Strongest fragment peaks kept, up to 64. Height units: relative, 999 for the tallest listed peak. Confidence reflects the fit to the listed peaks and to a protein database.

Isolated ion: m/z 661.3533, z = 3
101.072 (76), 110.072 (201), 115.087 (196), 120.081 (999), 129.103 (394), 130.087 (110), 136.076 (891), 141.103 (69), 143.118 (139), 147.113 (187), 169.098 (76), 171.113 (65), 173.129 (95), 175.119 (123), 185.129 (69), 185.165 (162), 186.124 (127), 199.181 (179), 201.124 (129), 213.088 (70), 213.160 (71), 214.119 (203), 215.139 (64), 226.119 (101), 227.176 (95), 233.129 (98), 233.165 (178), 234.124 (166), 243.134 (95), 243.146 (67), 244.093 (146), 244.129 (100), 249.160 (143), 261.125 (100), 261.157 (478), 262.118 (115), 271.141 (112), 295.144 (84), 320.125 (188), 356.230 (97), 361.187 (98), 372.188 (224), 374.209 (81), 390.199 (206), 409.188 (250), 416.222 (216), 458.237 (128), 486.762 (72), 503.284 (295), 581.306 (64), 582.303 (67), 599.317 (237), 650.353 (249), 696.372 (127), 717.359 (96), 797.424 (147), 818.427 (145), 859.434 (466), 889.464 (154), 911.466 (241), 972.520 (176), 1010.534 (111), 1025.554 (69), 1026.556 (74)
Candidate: LK[GG]QDPYLVNFFLENK (high)
Calculated monoisotopic mass: 1981.0309 Da
Intensity explained: 72%
Backbone bonds with an ion: 12 of 14
Source protein: FHF complex subunit HOOK interacting protein 2A (FHIP2A, Q5W0V3)
Protein positions: 162-176
Organism: Homo sapiens
Measured neutral mass: 1981.038 Da
Peaks accounted for:
101.072 76 immonium Q
110.072 201 ?
115.087 196 ?
120.081 999 immonium F
129.103 394 y1-H2O+
130.087 110 y1-NH3+
136.076 891 immonium Y
141.103 69 ?
143.118 139 ?
147.113 187 y1+
169.098 76 ?
171.113 65 ?
173.129 95 ?
175.119 123 ?
185.129 69 ?
185.165 162 int. LV-CO
186.124 127 int. VN-CO
199.181 179 ?
201.124 129 ?
213.088 70 int. DP
213.160 71 int. LV
214.119 203 int. VN
215.139 64 int. LE-CO
226.119 101 ?
227.176 95 ?
233.129 98 int. PY-CO
233.165 178 ?
234.124 166 int. NF-CO
243.134 95 int. LE
243.146 67 y2-H2O+
244.093 146 int. QD
244.129 100 y2-NH3+
249.160 143 ?
261.125 100 int. PY
261.157 478 y2+
262.118 115 int. NF
271.141 112 ?
295.144 84 int. FF
320.125 188 ?
356.230 97 b2+
361.187 98 int. VNF
372.188 224 y3-H2O+
374.209 81 int. PYL
390.199 206 y3+
409.188 250 int. NFF
416.222 216 ?
458.237 128 ?
486.762 72 b7++
503.284 295 y4+
581.306 64 b4-H2O+
582.303 67 ?
599.317 237 b4+
650.353 249 y5+
696.372 127 b5+
717.359 96 ?
797.424 147 y6+
818.427 145 ?
859.434 466 b6+
889.464 154 ?
911.466 241 y7+
972.520 176 b7+
1010.534 111 y8+
1025.554 69 ?
1026.556 74 ?

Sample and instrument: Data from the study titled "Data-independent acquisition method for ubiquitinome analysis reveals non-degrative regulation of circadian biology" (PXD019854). Sample organism: Homo sapiens. Sample details: strain: U2OS; material: cells; treatment: MG132 (proteasome inhibitor); dose: 10 µM; time: 4 h; medium: DMEM with 10% fetal bovine serum; extract: diGly (K-ε-GG) antibody enrichment; fraction: pool P1. The digesting enzyme was trypsin. Instrument: Q Exactive, HCD.